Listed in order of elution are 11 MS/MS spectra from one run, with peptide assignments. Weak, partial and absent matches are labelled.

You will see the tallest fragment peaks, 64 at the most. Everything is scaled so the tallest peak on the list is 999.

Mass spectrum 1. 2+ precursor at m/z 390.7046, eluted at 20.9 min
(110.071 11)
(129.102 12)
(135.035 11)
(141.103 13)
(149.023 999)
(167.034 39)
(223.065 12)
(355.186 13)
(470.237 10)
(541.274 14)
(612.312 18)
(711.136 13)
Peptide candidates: {"APAAGSGHL": "90%"}
Observed mass: 779.395 Da
Peak annotations: y7 = 612.312; y6 = 541.274; y8^2 = 355.186; a2 = 141.103; imm. H = 110.071; y5 = 470.237

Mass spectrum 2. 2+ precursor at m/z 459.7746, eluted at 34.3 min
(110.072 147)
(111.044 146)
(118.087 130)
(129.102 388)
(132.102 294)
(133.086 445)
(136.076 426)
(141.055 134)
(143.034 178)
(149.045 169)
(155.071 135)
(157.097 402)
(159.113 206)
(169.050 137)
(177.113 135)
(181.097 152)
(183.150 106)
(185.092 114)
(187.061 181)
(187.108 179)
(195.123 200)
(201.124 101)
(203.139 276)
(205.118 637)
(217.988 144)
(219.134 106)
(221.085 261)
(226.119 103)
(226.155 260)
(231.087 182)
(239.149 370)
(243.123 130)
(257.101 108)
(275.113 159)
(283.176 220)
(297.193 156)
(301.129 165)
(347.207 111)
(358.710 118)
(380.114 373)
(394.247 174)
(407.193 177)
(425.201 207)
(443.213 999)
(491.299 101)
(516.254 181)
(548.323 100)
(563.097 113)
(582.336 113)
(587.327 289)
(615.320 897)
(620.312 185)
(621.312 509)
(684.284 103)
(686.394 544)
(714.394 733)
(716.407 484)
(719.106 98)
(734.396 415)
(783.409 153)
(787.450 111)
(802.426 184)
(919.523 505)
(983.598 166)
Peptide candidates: {"KPAPPPQAL": "90%"}
Observed mass: 917.535 Da
Peak annotations: b7 = 716.407; y1 = 132.102; y2 = 203.139; b2 = 226.155; b4 = 394.247; b3 = 297.193; b7^2 = 358.710; b8 = 787.450; b5 = 491.299

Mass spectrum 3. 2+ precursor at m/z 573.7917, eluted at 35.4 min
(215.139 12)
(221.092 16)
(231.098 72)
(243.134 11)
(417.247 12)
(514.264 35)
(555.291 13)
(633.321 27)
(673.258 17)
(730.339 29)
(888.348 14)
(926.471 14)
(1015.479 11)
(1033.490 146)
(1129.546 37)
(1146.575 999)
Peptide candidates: no reliable match
Observed mass: 1145.569 Da

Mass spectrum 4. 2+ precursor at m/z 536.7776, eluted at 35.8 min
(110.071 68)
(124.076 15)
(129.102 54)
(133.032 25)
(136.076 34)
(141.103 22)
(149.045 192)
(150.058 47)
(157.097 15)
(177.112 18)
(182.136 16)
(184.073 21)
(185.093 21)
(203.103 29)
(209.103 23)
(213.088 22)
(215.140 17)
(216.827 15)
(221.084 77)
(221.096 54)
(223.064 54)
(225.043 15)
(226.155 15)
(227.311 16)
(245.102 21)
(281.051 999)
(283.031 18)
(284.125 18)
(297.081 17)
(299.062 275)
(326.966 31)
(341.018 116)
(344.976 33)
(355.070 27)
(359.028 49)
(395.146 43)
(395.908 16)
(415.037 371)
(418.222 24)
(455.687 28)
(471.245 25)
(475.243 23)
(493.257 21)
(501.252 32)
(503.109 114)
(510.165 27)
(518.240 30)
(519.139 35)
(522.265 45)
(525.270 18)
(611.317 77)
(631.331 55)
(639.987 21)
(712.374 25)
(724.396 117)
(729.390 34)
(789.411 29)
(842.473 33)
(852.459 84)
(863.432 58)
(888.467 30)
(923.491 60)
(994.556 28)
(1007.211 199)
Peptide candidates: {"KPQEQIQAM": "90%"}
Observed mass: 1071.541 Da
Peak annotations: b6 = 724.396; b7 = 852.459; b5 = 611.317; b8 = 923.491; y2 = 221.096; y1 = 150.058; b7-NH3^2 = 418.222; b2 = 226.155

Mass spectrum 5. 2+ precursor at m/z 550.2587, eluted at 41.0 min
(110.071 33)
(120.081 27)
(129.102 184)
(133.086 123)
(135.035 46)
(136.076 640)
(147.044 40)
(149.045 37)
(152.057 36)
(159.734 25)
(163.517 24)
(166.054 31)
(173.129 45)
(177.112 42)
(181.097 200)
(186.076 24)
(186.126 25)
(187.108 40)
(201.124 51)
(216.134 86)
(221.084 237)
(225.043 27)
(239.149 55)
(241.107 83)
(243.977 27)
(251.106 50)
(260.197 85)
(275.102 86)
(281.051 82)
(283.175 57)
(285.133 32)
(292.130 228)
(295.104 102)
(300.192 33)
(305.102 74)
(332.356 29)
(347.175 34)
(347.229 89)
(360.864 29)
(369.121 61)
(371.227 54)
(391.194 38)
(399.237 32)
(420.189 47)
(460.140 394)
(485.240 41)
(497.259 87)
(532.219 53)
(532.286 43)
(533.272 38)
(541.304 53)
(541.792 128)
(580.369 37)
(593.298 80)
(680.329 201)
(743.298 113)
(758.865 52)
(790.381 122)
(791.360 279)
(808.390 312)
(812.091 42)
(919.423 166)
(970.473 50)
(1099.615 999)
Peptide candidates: {"YQQSMDSKL": "99%"}
Observed mass: 1098.503 Da
Peak annotations: imm. Y = 136.076; y7 = 808.390; y7-NH3 = 791.360; b2 = 292.130; y6 = 680.329; y8-NH3 = 919.423; y7-H2O = 790.381; y3 = 347.229; b2-NH3 = 275.102; y2 = 260.197; y5 = 593.298; b3 = 420.189

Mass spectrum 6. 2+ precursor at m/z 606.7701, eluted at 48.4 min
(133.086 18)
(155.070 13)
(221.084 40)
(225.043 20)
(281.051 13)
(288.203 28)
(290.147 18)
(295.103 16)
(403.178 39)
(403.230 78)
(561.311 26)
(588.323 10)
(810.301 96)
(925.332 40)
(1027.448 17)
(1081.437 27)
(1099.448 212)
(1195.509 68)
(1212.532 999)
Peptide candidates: {"RMDYEDDRL": "99%"}
Observed mass: 1211.526 Da
Peak annotations: precursor = 1212.532; b6 = 810.301; y3 = 403.230; b7 = 925.332; b3 = 403.178; y2 = 288.203; b8 = 1081.437

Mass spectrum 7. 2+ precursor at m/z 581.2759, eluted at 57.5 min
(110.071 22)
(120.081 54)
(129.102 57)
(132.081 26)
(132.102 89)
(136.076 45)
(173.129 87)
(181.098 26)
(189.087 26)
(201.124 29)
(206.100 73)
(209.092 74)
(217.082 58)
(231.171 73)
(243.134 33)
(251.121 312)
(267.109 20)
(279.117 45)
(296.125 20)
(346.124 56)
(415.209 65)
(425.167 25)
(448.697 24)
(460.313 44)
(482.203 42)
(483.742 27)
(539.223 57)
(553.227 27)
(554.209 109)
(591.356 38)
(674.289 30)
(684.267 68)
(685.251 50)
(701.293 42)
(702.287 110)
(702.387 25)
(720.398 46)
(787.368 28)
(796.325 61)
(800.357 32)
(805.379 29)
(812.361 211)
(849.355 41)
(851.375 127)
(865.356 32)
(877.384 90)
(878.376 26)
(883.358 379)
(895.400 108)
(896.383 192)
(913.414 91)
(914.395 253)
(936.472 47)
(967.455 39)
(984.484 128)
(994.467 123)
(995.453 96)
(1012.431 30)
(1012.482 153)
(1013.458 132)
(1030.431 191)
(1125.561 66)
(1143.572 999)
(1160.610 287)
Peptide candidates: {"QLHEYETEL": "85%"}
Observed mass: 1160.537 Da
Peak annotations: b8 = 1030.431; y1 = 132.102; imm. Y = 136.076; y2-H2O = 243.134; b6 = 800.357; b8-H2O = 1012.431; imm. H = 110.071

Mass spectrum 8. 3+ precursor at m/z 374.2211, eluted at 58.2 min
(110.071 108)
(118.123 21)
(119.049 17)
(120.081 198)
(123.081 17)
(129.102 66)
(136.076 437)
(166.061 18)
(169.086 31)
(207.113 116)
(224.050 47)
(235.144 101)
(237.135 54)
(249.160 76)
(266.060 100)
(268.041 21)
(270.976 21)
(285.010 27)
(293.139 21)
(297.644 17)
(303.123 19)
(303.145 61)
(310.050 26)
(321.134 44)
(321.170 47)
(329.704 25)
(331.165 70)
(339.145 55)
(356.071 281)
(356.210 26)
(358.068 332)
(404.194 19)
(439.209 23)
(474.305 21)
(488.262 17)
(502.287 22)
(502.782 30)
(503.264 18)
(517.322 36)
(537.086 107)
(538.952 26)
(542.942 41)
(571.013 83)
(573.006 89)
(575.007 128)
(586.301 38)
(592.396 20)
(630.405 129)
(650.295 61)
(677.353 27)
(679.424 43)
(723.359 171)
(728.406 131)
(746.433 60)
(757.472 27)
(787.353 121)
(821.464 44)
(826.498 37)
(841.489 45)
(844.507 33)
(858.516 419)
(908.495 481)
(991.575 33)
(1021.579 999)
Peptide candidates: {"VYIDRVRSL": "99%"}
Observed mass: 1119.641 Da
Peak annotations: y8 = 1021.579; imm. Y = 136.076; y7 = 858.516; b6-H2O = 728.406; y5 = 630.405; a2 = 235.144; y7-NH3 = 841.489; y8-NH3^2 = 502.782; y8-H2O^2 = 502.287; y4 = 474.305

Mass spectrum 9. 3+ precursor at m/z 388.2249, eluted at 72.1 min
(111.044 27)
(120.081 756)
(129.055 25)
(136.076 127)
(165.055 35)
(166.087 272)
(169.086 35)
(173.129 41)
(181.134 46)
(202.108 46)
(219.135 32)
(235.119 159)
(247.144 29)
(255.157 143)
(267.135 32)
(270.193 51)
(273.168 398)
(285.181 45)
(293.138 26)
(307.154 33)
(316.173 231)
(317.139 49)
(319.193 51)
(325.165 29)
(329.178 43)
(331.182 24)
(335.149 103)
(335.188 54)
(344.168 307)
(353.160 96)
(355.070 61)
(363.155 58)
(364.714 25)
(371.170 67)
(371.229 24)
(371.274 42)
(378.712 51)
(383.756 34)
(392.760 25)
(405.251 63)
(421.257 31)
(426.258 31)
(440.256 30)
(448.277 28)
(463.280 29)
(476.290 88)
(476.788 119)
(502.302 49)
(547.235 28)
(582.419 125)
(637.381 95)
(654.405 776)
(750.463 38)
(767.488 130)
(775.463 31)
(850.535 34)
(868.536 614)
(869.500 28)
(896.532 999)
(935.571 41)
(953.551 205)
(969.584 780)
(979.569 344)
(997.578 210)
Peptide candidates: {"RILRDIETF": "95%"}
Observed mass: 1161.653 Da
Peak annotations: b7 = 896.532; a8 = 969.584; b5 = 654.405; imm. F = 120.081; a7 = 868.536; b8-H2O = 979.569; y1 = 166.087; b8 = 997.578; b6 = 767.488; b5-NH3 = 637.381; b2 = 270.193; b5-NH3^2 = 319.193; b6-NH3 = 750.463; y2 = 267.135; b7-NH3^2 = 440.256

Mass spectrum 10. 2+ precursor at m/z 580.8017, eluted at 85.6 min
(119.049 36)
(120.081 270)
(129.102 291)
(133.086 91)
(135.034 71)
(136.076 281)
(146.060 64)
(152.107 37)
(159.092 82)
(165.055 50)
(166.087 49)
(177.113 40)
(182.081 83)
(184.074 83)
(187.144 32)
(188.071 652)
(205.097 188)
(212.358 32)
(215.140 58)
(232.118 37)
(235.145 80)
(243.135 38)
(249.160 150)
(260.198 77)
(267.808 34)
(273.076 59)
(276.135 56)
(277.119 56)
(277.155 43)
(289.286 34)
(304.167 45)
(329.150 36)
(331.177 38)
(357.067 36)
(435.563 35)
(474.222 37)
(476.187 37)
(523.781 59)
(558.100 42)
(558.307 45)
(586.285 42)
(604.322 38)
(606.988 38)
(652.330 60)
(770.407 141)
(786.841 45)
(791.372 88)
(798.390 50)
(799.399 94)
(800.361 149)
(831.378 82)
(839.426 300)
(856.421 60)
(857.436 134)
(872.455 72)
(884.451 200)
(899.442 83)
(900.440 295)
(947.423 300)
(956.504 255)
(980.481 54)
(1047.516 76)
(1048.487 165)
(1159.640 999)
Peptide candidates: {"KQVDDLASVW": "90%"}
Observed mass: 1159.589 Da
Peak annotations: b8-H2O = 839.426; b9 = 956.504; y1 = 205.097; b7 = 770.407; b8 = 857.436; imm. W = 159.092; y2 = 304.167; b5 = 586.285

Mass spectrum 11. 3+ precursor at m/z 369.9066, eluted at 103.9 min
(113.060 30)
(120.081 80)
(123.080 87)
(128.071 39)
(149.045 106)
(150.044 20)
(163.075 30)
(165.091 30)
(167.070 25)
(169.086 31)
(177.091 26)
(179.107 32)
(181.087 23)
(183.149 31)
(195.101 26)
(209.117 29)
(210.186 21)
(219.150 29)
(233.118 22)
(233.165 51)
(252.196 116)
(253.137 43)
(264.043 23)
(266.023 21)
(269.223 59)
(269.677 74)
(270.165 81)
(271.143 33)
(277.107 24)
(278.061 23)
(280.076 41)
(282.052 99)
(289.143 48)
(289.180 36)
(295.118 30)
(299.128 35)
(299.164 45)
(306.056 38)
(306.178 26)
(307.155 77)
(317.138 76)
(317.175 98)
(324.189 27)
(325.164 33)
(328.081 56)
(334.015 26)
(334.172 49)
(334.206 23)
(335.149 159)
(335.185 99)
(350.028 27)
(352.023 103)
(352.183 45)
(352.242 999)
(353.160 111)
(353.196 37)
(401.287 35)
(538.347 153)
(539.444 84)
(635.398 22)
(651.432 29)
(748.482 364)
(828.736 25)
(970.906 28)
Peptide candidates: {"VFIPIHIRL": "99%"}
Observed mass: 1106.698 Da
Peak annotations: y6 = 748.482; y4 = 538.347; imm. F = 120.081; y4^2 = 269.677; y3 = 401.287; y5 = 651.432; a2 = 219.150

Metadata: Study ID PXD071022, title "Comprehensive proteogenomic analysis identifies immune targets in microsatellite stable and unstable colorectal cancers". The specimen is from Homo sapiens. The sample: material: primary tumor tissue (colon); clinical group: mucinous adenocarcinoma; extract: HLA class I peptides (W6/32 immunoprecipitation). The peptides were analyzed without enzymatic digestion. The experiment used Orbitrap Ascend as its mass spectrometer.